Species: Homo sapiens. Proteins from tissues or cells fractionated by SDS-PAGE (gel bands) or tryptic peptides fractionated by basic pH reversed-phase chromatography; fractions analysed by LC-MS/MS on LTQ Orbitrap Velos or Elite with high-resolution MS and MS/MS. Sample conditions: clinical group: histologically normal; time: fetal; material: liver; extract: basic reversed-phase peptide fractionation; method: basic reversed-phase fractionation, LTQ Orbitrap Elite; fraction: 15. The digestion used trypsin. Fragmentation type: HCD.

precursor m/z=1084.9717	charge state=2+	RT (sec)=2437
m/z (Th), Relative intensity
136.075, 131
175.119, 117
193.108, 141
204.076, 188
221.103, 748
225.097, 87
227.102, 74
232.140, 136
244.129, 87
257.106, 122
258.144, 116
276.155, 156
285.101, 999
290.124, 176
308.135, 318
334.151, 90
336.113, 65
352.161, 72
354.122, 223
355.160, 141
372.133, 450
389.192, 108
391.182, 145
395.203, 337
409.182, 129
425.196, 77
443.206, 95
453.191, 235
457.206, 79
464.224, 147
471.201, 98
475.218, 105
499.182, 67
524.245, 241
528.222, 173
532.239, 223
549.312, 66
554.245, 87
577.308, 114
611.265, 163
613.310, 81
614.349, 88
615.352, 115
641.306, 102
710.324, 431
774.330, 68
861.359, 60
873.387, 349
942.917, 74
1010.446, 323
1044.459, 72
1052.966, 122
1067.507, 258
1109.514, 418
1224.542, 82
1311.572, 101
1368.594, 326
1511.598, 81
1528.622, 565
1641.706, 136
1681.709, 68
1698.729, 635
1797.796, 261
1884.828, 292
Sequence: M[+15.9949]HSVGIC[+57.0215]GSDVHYWEYGR (prob. 99%)
PTMs: oxidation on M1 and carbamidomethylation on C7 | Calculated mass: 2167.9204 Da | Share of listed intensity explained: 75% | Bond coverage: 16 of 17 | From protein: Sorbitol dehydrogenase (SORD, Q00796) | Species: Homo sapiens | Order not shown by the fragments: M1-H2
Marked peaks: 136.075 (immonium Y) | 175.119 (y(1)) | 221.103 (b(2)-CH4SO) | 225.097 (internal-HS) | 232.140 (y(2)) | 244.129 (internal-SVG) | 257.106 (a(2)) | 285.101 (b(2)) | 308.135 (b(3)-CH4SO) | 352.161 (internal-DVH) | 354.122 (b(3)-H2O) | 372.133 (b(3)) | 395.203 (y(3)) | 443.206 (a(4)) | 453.191 (b(4)-H2O) | 464.224 (b(5)-CH4SO) | 471.201 (b(4)) | 524.245 (y(4)) | 528.222 (b(5)) | 577.308 (b(6)-CH4SO) | 613.310 (a(6)) | 641.306 (b(6)) | 710.324 (y(5)) | 873.387 (y(6)) | 942.917 (y(16)^2+) | 1010.446 (y(7)) | 1052.966 (prec-CH4SO^2+) | 1109.514 (y(8)) | 1224.542 (y(9)) | 1311.572 (y(10)) | 1368.594 (y(11)) | 1511.598 (y(12)-NH3) | 1528.622 (y(12)) | 1641.706 (y(13)) | 1681.709 (y(14)-NH3) | 1698.729 (y(14)) | 1797.796 (y(15)) | 1884.828 (y(16))